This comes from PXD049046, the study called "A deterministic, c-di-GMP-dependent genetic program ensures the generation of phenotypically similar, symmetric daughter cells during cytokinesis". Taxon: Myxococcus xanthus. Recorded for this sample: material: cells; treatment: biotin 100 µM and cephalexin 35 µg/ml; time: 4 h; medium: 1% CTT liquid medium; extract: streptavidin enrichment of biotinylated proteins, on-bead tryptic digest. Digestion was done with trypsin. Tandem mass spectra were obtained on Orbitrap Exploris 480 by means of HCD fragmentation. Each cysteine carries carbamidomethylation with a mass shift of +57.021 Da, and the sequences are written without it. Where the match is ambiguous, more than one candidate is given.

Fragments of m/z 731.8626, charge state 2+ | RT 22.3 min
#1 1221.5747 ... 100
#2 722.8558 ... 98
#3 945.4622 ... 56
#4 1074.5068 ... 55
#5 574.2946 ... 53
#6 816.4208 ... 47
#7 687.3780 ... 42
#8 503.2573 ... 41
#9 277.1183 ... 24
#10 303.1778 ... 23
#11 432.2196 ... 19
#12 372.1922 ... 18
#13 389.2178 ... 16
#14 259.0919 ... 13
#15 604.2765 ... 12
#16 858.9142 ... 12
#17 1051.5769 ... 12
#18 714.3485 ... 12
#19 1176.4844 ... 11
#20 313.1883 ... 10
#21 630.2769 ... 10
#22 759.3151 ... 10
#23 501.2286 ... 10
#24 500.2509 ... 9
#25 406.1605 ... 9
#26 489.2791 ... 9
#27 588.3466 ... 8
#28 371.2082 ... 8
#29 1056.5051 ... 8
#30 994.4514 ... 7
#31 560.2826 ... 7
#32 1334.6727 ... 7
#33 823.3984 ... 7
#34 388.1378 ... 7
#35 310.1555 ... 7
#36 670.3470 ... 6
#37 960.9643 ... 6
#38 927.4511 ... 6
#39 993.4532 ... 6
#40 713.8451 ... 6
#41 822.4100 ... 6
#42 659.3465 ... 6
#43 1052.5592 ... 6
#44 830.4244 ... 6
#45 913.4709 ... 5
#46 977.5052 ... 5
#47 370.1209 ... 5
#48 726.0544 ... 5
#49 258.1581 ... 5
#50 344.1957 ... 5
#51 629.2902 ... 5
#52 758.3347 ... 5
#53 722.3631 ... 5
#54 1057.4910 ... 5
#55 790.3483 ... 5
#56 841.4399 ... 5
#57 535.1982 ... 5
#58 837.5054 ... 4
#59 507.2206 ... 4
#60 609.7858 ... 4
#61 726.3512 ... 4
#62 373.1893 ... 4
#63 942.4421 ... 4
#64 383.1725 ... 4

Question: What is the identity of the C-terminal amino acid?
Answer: Arginine, i.e. R.

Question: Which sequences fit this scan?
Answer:
1. QLFEEELAAEQR, probability 0.99

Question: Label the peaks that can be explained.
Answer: 303.18 (y2 +QR) | 432.22 (y3 +E) | 503.26 (y4 +A) | 574.29 (y5 +A) | 687.38 (y6 +L) | 344.20 (y6++) | 816.42 (y7 +E) | 945.46 (y8 +E) | 1074.51 (y9 +E) | 1221.57 (y10 +F) | 389.22 (b3 +QLF) | 670.35 (y6-NH3) | 927.45 (y8-H2O) | 1056.51 (y9-H2O) | 371.21 (b3-H2O) | 372.19 (b3-NH3) | 500.25 (b4-H2O) | 629.29 (b5-H2O) | 630.28 (b5-NH3) | 758.33 (b6-H2O) | 759.32 (b6-NH3) | 722.86 (precursor-H2O++) | 259.09 (internal-EE) | 277.12 (internal-FE) | 388.14 (internal-EEE) | 406.16 (internal-FEE)

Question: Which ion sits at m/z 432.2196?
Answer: The ion observed at m/z 432.2196 is y3. It represents the last 3 residues (EQR), charge 1+.